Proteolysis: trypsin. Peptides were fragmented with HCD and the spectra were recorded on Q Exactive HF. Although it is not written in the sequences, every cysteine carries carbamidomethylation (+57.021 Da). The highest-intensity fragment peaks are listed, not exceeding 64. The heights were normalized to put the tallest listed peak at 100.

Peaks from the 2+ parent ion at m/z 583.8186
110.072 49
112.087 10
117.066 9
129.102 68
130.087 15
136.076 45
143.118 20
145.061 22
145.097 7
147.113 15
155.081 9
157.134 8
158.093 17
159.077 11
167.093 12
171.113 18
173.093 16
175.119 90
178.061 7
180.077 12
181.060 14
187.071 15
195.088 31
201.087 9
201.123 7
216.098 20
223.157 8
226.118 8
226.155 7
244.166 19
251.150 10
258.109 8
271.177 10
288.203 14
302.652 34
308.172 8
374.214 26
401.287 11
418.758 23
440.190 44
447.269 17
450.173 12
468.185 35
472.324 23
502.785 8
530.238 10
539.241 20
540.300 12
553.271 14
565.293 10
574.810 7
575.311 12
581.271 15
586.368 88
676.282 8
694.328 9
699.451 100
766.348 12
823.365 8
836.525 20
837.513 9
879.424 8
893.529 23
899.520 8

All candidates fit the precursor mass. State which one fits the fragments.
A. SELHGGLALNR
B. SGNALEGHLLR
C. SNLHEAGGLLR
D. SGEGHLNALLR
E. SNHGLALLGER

Option D.

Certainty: 99%
Marked peaks:
* 110.072 = imm H
* 112.087 = imm R-NH3
* 117.066 = a2
* 145.061 = b2
* 158.093 = y1-NH3
* 159.077 = internal-GE-CO
* 167.093 = internal-GH-CO
* 175.119 = y1
* 187.071 = internal-GE
* 195.088 = internal-GH
* 223.157 = internal-HL-CO
* 251.150 = internal-HL
* 271.177 = y2-NH3
* 288.203 = y2
* 308.172 = internal-GHL
* 401.287 = y3
* 418.758 = y7^2
* 440.190 = a5
* 447.269 = y8^2
* 450.173 = b5-H2O
* 468.185 = b5
* 472.324 = y4
* 502.785 = y9-H2O^2
* 540.300 = y10^2
* 553.271 = a6
* 574.810 = p-H2O^2
* 581.271 = b6
* 586.368 = y5
* 699.451 = y6
* 766.348 = b8
* 879.424 = b9
* 893.529 = y8